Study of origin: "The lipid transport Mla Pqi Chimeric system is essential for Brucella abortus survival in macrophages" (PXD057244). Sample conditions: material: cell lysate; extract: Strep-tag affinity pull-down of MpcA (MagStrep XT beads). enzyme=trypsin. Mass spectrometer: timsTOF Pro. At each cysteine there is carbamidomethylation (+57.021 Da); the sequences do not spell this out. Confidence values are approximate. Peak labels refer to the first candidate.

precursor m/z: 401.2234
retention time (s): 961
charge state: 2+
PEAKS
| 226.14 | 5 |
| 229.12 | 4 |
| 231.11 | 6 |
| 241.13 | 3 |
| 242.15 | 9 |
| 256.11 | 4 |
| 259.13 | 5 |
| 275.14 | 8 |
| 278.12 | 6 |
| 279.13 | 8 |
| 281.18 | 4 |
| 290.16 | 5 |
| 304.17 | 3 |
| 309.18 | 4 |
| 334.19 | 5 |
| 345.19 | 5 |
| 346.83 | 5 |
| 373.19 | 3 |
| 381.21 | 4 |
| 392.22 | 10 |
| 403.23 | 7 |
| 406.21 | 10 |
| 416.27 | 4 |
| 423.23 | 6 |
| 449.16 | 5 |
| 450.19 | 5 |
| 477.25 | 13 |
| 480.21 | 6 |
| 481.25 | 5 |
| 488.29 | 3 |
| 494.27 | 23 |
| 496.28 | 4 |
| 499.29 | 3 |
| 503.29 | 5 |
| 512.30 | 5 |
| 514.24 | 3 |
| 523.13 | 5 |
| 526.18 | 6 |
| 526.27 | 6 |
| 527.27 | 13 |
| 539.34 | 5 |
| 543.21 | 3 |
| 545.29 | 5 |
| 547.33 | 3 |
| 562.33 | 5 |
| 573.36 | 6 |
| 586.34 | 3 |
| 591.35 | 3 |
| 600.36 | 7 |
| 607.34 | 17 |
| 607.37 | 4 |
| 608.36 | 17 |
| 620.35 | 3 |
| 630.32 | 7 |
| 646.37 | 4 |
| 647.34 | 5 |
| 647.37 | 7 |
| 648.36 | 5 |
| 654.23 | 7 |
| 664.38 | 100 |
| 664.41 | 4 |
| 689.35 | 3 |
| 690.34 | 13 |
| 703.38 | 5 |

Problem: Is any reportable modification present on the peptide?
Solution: No.

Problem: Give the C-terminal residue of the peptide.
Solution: R (arginine).

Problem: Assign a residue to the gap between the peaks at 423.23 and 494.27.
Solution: gap=71.04; residue=alanine (A); residue mass=71.04

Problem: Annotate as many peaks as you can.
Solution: 242.15 -> GLA internal | 290.16 -> b(3)-H2O | 392.22 -> parent-H2O++ | 406.21 -> y(3)-NH3 | 423.23 -> y(3) | 477.25 -> y(4)-NH3 | 494.27 -> y(4) | 526.27 -> b(5) | 607.34 -> y(5) | 646.37 -> y(6)-H2O | 647.34 -> y(6)-NH3 | 664.38 -> y(6)

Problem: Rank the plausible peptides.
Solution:
- HGLAFTR [99%]

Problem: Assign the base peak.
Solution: m/z 664.38 is due to y(6), that is, the last 6 residues (GLAFTR), charge 1+.

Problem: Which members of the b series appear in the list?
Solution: b5.

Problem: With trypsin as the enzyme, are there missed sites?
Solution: Zero missed sites.

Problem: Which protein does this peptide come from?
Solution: Queuine tRNA-ribosyltransferase (tgt, Q57D46), residues 278 to 284.